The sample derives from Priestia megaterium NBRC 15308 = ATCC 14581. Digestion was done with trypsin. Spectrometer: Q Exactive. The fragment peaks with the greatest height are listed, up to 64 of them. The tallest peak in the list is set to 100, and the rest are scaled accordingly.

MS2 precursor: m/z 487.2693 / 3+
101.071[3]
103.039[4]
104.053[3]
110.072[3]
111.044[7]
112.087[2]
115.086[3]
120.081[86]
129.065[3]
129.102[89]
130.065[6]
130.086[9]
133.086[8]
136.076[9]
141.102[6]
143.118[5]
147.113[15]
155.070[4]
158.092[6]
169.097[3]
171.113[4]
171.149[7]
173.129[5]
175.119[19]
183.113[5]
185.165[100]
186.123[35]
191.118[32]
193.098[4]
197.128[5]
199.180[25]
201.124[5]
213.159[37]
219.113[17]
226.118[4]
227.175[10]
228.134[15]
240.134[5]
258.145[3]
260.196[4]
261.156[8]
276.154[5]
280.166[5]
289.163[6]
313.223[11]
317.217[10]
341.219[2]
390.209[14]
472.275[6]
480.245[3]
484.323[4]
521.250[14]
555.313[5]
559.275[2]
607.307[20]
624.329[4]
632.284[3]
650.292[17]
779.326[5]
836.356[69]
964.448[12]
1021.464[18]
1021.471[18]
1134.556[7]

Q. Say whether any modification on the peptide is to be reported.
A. No reportable modification.

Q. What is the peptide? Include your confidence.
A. LVLLGKGEEMTGGR
Match confidence: confident

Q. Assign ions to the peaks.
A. {"104.05": "immonium M", "112.09": "immonium R-NH3", "158.09": "y1-NH3", "175.12": "y1", "185.17": "a2", "213.16": "b2", "289.16": "y3", "390.21": "y4", "521.25": "y5", "624.33": "y12^2+", "632.28": "y6-H2O", "650.29": "y6", "836.36": "y8", "964.45": "y9", "1021.47": "y10", "1134.56": "y11"}

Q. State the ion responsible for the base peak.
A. For m/z 185.165, the assignment is a2: the first 2 residues (LV), charge 1+, minus CO.

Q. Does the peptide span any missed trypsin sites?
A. 1, after K6.

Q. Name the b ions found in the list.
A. b2.